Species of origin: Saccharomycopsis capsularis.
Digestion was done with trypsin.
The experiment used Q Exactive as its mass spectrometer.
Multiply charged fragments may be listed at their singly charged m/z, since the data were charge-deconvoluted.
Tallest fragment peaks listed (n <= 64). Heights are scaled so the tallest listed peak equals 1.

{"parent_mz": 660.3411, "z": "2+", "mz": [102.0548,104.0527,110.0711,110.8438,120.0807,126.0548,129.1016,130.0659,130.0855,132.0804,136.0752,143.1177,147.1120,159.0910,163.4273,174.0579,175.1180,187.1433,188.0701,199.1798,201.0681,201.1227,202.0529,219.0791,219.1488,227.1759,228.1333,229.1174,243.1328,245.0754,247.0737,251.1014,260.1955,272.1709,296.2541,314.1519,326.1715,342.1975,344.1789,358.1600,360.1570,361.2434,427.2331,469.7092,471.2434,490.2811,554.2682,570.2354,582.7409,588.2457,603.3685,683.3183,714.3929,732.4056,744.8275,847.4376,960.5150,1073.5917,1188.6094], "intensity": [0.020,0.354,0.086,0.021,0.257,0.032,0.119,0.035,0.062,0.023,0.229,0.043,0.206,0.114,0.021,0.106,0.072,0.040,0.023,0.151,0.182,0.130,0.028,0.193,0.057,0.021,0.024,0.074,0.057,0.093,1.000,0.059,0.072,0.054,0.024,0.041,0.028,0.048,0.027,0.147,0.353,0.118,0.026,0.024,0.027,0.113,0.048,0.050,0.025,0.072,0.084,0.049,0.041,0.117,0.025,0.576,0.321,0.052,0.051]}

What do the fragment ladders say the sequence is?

Precursor m/z 660.3411 at 2+ works out to 1318.668 Da neutral mass.

y series, reading in from the C-terminus, initial value water plus a proton (19.018):
y1 147.1120: +128.0942 = K
y2 260.1955: +113.0835 = L/I
y3 361.2434: +101.0479 = T
y4 490.2811: +129.0377 = E
y5 603.3685: +113.0874 = L/I
y6 732.4056: +129.0371 = E
y7 847.4376: +115.0320 = D
y8 960.5150: +113.0774 = L/I
y9 1073.5917: +113.0767 = L/I
Step from the final y ion to the whole peptide (MH+): 246.08 = perhaps D + M (order unknown)

b fragments, read from the N-terminus, starting with one proton (1.007):
b2 247.0737: +246.0664 = perhaps D + M (order unknown)
b3 360.1570: +113.0833 = L/I

Partial sequence: [246.0664]LLDELETLK. I and L are not distinguished.

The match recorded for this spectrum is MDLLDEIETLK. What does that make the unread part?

246.0664 = MD (calculated 246.067)
Whole peptide: calculated 1318.669 Da, measured 1318.668.

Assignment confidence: very high, 99%
Peak assignments: b2 (247.0737), y7 (847.4376), imm M (104.0527), b3 (360.1570), y8 (960.5150), y1 (147.1120), a2 (219.0791), LL-CO internal (199.1798), LDE internal (358.1600), DL-CO internal (201.1227), y1-H2O (129.1016), y3 (361.2434), y6 (732.4056), y4 (490.2811), DE internal (245.0754), y5 (603.3685), DL internal (229.1174), y2 (260.1955), y1-NH3 (130.0855), EI internal (243.1328), y9 (1073.5917), DLL internal (342.1975), y6-H2O (714.3929), IET-H2O internal (326.1715), IET internal (344.1789), LLDE internal (471.2434), LL internal (227.1759), imm E (102.0548)